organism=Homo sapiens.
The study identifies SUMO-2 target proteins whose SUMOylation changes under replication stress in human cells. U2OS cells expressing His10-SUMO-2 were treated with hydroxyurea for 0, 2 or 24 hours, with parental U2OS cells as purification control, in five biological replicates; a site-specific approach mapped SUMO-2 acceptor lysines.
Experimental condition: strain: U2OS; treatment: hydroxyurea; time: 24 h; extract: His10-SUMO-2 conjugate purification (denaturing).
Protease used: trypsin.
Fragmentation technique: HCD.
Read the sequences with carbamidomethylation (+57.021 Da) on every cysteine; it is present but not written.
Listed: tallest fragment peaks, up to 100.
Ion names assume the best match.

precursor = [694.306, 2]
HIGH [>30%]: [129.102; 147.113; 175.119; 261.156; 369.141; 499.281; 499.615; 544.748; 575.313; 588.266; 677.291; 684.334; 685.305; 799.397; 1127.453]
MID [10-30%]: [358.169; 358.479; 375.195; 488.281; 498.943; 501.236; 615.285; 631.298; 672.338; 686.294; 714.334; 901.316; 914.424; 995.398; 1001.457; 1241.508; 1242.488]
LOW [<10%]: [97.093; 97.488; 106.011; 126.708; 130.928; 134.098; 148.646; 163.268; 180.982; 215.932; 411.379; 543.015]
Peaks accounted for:
147.113	y1 +K
261.156	y2 +N
375.195	y3 +N
488.281	y4 +L
575.313	y5 +S
799.397	y7 +SH
914.424	y8 +D
1001.457	y9 +S
501.236	y9++
544.748	y10++ +S
588.266	y11++ +S
1127.453	b11
1241.508	b12 +N
129.102	y1-H2O
358.169	y3-NH3
369.141	b4-H2O
995.398	b10-H2O
685.305	parent-H2O++
Putative peptide: (-17.03)-QTSSSDSHSLNNK [0.99]
Molecular formula: C54H86N18O25; Intensity explained: 54%; Backbone bonds with an ion: 10 of 12; Precursor neutral mass: 1386.597 Da; Order taken from the database: Q1-T2, S7-H8